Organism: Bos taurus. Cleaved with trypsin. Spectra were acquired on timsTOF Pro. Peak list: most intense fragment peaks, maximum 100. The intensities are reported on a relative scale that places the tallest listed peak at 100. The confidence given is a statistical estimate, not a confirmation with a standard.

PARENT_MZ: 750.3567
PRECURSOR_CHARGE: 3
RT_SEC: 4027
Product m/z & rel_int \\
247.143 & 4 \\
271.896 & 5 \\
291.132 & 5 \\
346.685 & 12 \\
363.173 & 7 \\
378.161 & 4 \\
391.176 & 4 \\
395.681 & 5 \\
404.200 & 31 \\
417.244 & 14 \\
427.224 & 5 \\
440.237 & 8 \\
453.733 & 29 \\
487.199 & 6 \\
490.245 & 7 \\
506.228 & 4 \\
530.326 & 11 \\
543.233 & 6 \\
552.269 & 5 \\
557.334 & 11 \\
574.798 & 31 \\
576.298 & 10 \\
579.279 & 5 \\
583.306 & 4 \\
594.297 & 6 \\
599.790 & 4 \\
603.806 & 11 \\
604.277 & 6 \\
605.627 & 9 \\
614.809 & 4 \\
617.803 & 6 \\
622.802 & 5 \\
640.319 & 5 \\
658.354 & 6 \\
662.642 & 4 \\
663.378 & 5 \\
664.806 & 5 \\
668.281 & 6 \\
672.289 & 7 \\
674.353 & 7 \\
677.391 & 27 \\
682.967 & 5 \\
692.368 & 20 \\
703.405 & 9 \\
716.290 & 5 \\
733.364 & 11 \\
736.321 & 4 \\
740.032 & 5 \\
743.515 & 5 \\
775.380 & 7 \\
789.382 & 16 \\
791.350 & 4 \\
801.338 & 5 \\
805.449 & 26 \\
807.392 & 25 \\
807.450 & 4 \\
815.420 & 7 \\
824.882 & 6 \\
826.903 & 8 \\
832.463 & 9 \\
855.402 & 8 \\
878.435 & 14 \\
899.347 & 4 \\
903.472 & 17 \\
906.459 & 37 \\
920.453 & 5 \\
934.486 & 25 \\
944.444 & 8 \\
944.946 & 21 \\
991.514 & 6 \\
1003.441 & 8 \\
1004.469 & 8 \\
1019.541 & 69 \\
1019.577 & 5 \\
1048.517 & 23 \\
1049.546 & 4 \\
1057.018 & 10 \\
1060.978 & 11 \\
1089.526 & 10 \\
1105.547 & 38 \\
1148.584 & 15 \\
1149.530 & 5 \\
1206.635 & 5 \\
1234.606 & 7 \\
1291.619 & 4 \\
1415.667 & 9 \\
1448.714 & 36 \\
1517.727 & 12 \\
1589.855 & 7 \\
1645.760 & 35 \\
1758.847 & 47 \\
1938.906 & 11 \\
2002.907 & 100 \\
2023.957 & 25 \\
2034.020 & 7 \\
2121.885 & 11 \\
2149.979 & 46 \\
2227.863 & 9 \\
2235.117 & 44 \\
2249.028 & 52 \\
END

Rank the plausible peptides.
VFDEIETDM(ox)HLIGATAVEDK, 0.99

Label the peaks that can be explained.
y3 391.176, y4 490.245, y7 733.364, y9 903.472, y13 1415.667, y15 1645.760, y16 1758.847, y17^2 944.444, y18 2002.907, y19 2149.979, b2 247.143, y18-CH4SO 1938.906, precursor 2249.028, int(DEIE) 487.199

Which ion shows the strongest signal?
At m/z 2002.907 the ion is y18, which denotes the last 18 residues (DEIETDMHLIGATAVEDK), charge 1+.

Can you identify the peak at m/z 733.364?
Peak m/z 733.364 -> y7: the last 7 residues (ATAVEDK), charge 1+.

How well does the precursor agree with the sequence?
Against the calculated m/z of 750.3596, the error is -3.8 ppm.